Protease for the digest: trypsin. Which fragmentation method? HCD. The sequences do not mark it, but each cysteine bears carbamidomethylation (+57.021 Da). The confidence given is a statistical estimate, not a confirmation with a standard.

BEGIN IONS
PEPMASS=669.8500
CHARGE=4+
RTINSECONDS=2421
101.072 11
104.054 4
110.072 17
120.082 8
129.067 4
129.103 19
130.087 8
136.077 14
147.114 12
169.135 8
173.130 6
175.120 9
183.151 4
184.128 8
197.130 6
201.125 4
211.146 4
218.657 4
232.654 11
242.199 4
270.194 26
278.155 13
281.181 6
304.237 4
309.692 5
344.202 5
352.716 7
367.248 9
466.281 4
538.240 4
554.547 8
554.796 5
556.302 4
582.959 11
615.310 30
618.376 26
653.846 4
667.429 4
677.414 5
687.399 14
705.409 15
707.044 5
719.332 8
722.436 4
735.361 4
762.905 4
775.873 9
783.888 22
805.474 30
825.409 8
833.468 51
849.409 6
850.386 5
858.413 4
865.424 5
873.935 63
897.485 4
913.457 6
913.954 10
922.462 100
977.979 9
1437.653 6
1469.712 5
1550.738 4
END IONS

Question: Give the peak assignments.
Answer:
mz,ion
922.46,y16++
873.94,y15++
833.47,b8
615.31,y16+++
805.47,a8
618.38,b6
270.19,b2
129.10,y1-H2O
705.41,b7
687.40,b7-H2O
278.16,y2
147.11,y1
101.07,imm. Q
582.96,y15+++
232.65,b4++
913.95,y16-NH3++
367.25,b3
775.87,y13++
175.12,b3-H2O++
977.98,y17-NH3++
184.13,b3++
130.09,y1-NH3
825.41,y14++
719.33,y12++
169.14,internal PV-CO
197.13,internal PV
281.18,b5++
1437.65,y12
913.46,y16-H2O++
344.20,b7-H2O++
677.41,a7
850.39,y7
309.69,b6++
865.42,y15-NH3++
242.20,a2
183.15,internal IP-CO
1550.74,y13
211.15,internal IP
538.24,y4
104.05,imm. M

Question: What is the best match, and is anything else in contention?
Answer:
- RIPPPGSQPPVLNTSREPSQMEMK (confident)

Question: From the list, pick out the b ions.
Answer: b2, b3, b4, b5, b6, b7 and b8.